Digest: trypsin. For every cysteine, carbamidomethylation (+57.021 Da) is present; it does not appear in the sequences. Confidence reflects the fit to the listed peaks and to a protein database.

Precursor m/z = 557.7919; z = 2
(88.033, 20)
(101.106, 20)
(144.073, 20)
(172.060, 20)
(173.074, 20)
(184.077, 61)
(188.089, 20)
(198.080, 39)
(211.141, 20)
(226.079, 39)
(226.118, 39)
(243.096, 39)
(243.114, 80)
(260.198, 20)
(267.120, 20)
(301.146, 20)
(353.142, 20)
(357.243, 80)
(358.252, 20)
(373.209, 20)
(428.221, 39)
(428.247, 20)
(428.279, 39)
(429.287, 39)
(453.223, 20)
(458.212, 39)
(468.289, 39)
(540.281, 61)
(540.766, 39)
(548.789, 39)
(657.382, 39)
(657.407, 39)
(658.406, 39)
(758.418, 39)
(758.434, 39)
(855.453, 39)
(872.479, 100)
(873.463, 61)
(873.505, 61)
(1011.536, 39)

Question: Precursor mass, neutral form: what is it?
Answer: 1113.569 Da = 2 × (m/z − 1.00728).

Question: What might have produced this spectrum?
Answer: NGANTTQAPLK
How sure: 0.99

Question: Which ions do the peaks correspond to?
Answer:
* 260.198 = y2
* 357.243 = y3
* 428.279 = y4
* 657.382 = y6
* 758.434 = y7
* 872.479 = y8
* 243.114 = b3
* 458.212 = b5
* 855.453 = y8-NH3
* 428.221 = y8-NH3²⁺
* 226.079 = b3-NH3
* 144.073 = a2
* 548.789 = p-H2O²⁺
* 211.141 = PL internal
* 301.146 = TQA internal
* 101.106 = immonium K
* 358.252 = y3 iso1

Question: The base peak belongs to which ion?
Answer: For m/z 872.479, the assignment is y8: the last 8 residues (NTTQAPLK), charge 1+.